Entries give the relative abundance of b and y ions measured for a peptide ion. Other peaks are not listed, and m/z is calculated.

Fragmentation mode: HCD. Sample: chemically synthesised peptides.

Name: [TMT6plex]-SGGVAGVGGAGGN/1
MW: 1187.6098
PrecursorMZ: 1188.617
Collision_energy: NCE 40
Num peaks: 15
133.061 60 y1
190.082 30 y2
247.104 50 y3
317.202 240 b1
318.141 20 y4
374.224 190 b2
431.245 999 b3
432.184 20 y6
530.314 749 b4
601.351 529 b5
658.372 749 b6
757.441 110 b7
814.462 100 b8
871.484 80 b9
942.521 10 b10

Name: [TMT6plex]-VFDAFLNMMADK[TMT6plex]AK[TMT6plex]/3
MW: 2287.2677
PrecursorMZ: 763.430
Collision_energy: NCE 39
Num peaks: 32
329.239 500 b1
376.276 270 y1
402.789 999 y3^2+
447.313 210 y2
460.302 100 y4^2+
476.307 140 b2
495.821 130 y5^2+
561.341 100 y6^2+
591.334 589 b3
626.862 100 y7^2+
662.371 270 b4
683.883 110 y8^2+
740.425 100 y9^2+
804.571 120 y3
809.440 310 b5
813.959 60 y10^2+
849.478 180 y11^2+
906.991 50 y12^2+
919.598 80 y4
921.488 50 b12^2+
922.524 150 b6
957.007 30 b13^2+
980.525 130 y13^2+
990.635 110 y5
1036.567 120 b7
1121.675 80 y6
1167.607 40 b8
1252.716 40 y7
1298.647 20 b9
1366.759 30 y8
1479.843 10 y9
1484.712 20 b11

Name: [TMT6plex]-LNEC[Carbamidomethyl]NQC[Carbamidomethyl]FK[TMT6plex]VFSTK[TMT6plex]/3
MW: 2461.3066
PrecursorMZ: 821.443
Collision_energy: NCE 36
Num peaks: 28
343.254 636 b1
376.276 854 y1
457.297 309 b2
477.323 272 y2
564.355 672 y3
584.379 218 y6^2+
586.340 345 b3
657.913 254 y7^2+
711.424 890 y4
737.928 272 y8^2+
746.370 200 b4
801.958 164 y9^2+
810.492 690 y5
826.918 999 b9^2+
858.979 127 y10^2+
860.413 200 b5
876.452 472 b10^2+
938.994 345 y11^2+
949.987 200 b11^2+
988.472 254 b6
993.503 218 b12^2+
1003.516 218 y12^2+
1060.537 636 y13^2+
1148.503 200 b7
1167.750 109 y6
1295.571 200 b8
1314.819 127 y7
1474.849 91 y8

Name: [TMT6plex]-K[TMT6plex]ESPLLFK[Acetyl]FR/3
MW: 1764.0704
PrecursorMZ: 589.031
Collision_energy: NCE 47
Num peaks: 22
175.119 559 y1
294.218 170 b1^2+
322.187 160 y2
358.739 500 b2^2+
402.255 519 b3^2+
450.781 130 b4^2+
492.293 140 y3
507.323 999 b5^2+
563.865 350 b6^2+
587.428 80 b1
637.400 50 b7^2+
639.361 260 y4
716.471 80 b2
752.445 240 y5
795.987 20 b9^2+
803.503 50 b3
865.529 110 y6
962.582 240 y7
1013.640 70 b5
1049.614 140 y8
1126.724 50 b6
1178.657 110 y9

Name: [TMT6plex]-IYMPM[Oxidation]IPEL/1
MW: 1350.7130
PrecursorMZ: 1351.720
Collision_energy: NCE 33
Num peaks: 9
343.254 340 b1
471.281 50 y4
506.318 769 b2
637.358 999 b3
715.370 90 y6
734.411 80 b4
881.446 310 b5
994.530 160 b6
1220.626 10 b8

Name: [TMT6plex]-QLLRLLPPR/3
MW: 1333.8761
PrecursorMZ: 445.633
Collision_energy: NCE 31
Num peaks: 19
175.119 300 y1
185.116 80 y3^2+
241.658 20 y4^2+
272.172 60 y2
358.229 180 b1
369.224 619 y3
370.753 480 b4^2+
376.250 20 y6^2+
427.295 230 b5^2+
432.793 40 y7^2+
471.313 370 b2
482.309 260 y4
483.837 999 b6^2+
489.335 80 y8^2+
532.363 170 b7^2+
580.889 150 b8^2+
584.397 130 b3
595.393 370 y5
966.666 20 b6